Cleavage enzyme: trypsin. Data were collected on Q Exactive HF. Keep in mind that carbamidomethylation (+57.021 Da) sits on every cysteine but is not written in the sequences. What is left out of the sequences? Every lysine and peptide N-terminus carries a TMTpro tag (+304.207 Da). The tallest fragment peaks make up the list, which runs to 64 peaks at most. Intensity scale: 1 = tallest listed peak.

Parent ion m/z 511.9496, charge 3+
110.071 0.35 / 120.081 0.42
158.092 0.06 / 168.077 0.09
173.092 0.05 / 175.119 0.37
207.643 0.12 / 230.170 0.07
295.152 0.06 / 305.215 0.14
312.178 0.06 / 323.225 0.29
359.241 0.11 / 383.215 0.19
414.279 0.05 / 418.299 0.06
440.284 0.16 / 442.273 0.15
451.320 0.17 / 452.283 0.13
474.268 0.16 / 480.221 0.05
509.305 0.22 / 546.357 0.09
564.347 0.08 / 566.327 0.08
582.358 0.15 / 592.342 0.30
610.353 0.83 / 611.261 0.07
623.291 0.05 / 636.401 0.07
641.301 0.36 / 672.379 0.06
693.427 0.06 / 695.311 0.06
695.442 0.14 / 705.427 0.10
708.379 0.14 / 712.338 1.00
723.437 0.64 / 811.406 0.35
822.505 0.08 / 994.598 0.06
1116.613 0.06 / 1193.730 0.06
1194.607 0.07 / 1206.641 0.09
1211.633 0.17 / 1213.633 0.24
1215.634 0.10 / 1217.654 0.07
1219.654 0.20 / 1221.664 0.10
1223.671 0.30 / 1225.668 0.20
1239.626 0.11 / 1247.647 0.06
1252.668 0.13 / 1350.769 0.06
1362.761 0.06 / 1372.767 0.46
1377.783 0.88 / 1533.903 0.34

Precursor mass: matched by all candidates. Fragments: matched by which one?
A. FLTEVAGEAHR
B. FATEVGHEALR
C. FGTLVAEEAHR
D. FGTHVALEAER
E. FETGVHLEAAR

Select C (FGTLVAEEAHR).

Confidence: 0.99
Interpreted peaks: 175.119 = y1; 312.178 = y2; 383.215 = y3; 641.301 = y5; 712.338 = y6; 811.406 = y7; 452.283 = b1; 509.305 = b2; 610.353 = b3; 723.437 = b4; 822.505 = b5; 158.092 = y1-NH3; 295.152 = y2-NH3; 623.291 = y5-H2O; 695.311 = y6-NH3; 592.342 = b3-H2O; 705.427 = b4-H2O; 582.358 = a3; 695.442 = a4; 110.071 = immonium H; 120.081 = immonium F; 305.215 = tag ion